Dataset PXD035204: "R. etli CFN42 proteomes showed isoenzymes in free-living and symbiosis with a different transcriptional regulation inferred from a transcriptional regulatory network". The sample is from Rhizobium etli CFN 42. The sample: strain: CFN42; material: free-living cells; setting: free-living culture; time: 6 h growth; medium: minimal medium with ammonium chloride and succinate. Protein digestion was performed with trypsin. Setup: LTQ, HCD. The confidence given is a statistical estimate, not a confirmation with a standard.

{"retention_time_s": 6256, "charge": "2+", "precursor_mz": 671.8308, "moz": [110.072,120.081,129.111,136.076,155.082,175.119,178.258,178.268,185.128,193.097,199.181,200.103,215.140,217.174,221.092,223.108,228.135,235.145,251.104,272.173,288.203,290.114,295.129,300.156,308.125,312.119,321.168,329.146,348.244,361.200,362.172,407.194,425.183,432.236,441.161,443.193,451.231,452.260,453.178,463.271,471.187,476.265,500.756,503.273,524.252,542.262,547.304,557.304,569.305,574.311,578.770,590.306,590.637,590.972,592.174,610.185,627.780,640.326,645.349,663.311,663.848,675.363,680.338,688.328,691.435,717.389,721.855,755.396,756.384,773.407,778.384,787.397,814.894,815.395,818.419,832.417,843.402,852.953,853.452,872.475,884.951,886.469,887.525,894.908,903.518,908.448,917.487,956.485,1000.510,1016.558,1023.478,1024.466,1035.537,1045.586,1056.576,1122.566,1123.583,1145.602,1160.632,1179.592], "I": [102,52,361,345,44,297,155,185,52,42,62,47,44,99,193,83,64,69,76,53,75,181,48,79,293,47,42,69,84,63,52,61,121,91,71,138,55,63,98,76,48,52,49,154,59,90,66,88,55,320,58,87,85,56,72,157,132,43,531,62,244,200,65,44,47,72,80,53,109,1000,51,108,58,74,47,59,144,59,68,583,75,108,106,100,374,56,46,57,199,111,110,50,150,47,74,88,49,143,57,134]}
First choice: YGSYVQAAAAWR
How sure: 0.99
Modified residues: none
Monoisotopic mass: 1341.6466 Da
Mass error: +0.3 ppm
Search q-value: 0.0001
Protein: Conjugal transfer protein F (trbF, Q2K2Q8)
Protein's organism: Rhizobium etli
Measured neutral mass: 1341.647 Da
Peak annotations:
Imm-Y: 136.076
y1+: 175.119
a2+: 193.097
int(QA): 200.103
b2+: 221.092
int(SY-CO): 223.108
int(VQ): 228.135
int(SY): 251.104
b3-H2O+: 290.114
b3+: 308.125
y2+: 361.200
int(GSYV): 407.194
y3+: 432.236
a4+: 443.193
b4-H2O+: 453.178
b4+: 471.187
y4+: 503.273
y5+: 574.311
y6+: 645.349
y7-NH3+: 756.384
y7+: 773.407
y8+: 872.475
y9+: 1035.537
y10+: 1122.566
y11+: 1179.592